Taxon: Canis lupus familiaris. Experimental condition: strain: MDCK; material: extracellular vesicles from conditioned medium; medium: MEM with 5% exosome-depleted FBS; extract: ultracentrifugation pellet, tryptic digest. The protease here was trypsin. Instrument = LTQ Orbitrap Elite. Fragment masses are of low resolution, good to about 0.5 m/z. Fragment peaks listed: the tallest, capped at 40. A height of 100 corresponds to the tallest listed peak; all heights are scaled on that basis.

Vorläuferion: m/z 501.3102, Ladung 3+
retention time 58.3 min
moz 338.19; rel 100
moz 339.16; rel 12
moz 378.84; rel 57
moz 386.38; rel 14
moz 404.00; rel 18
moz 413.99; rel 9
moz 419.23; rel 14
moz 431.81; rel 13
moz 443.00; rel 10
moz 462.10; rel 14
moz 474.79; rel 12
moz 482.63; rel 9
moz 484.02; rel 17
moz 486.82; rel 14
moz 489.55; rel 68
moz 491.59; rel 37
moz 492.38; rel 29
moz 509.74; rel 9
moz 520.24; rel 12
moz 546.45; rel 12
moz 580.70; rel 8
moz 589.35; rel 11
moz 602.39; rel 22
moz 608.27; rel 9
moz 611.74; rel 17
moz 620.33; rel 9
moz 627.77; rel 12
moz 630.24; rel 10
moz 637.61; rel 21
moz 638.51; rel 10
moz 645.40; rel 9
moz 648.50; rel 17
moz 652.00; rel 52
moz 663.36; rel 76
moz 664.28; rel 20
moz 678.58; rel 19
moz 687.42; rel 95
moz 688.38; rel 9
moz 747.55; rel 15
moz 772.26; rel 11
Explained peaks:
520.24  y4
648.50  y5 +K
747.55  y6 +V
602.39  y11^2+
652.00  y12^2+ +V
687.42  y13^2+ +A
491.59  b10^2+
678.58  b13^2+ or y13-H2O^2+
Candidates, best first: {"KAVNAGLTVKPYIK": "99%"}
Mods: none
Molecular formula: C70H120N18O18
Calculated mass: 1500.9028 Da
Precursor mass error: +4.0 ppm
Explained intensity: 29%
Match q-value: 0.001
Precursor neutral mass: 1500.909 Da
Residues whose order the peaks leave open: N4-T8, P11-K14